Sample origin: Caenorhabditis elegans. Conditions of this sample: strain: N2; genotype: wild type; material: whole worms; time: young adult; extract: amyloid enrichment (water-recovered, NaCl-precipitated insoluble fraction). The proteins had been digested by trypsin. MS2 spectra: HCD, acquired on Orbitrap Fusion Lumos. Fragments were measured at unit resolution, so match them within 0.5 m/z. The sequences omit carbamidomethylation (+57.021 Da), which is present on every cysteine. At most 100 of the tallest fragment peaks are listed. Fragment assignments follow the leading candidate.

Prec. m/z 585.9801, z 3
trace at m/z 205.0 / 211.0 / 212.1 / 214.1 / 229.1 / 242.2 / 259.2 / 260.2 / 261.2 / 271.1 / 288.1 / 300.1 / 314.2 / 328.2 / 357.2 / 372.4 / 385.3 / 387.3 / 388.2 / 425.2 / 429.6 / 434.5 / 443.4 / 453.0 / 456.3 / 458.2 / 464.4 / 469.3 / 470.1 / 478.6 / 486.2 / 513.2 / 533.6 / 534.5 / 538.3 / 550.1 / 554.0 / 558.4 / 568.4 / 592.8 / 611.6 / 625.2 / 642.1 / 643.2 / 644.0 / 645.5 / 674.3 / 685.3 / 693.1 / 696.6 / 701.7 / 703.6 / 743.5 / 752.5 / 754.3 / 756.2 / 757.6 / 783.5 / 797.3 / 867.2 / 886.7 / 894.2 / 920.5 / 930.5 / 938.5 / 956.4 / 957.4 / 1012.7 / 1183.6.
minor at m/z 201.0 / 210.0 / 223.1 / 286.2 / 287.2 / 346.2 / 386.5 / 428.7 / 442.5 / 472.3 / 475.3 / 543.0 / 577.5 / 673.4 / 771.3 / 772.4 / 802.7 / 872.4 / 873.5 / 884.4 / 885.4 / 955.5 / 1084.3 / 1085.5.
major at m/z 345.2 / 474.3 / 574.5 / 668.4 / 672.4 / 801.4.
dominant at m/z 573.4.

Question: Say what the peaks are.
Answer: {"345.2": "y3", "474.3": "y4", "573.4": "y5", "287.2": "y5 2+", "672.4": "y6", "801.4": "y7", "872.4": "y8", "314.2": "b3", "513.2": "b5", "771.3": "b7", "884.4": "b8", "955.5": "b9", "543.0": "b10 2+", "1183.6": "b11", "642.1": "b12 2+", "271.1": "y2-NH3", "328.2": "y3-NH3", "754.3": "b7-NH3", "286.2": "a3", "475.3": "y4 isotope", "574.5": "y5 isotope", "673.4": "y6 isotope", "772.4": "b7 isotope", "956.4": "b9 isotope"}

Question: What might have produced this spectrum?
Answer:
1. AKNAQEELAEVVEGLR (almost certain, 99%)